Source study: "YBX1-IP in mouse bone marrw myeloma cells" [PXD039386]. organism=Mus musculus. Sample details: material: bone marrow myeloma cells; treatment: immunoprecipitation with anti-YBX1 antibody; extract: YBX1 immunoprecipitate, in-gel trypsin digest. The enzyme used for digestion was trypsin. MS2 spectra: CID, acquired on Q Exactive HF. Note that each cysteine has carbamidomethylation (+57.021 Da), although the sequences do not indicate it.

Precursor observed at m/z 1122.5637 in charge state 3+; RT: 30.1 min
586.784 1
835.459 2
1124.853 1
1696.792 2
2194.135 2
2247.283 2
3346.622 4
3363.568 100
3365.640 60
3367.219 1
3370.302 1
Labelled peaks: 586.784 -> y10^2+, 1696.792 -> y16, 835.459 -> b16^2+, 2194.135 -> b22
Proposed peptides:
1) LENLLLVQHQPGGAAQGPSPADPCPTLACPTR (0.60)
2) other (0.40)
Precursor neutral mass: 3364.669 Da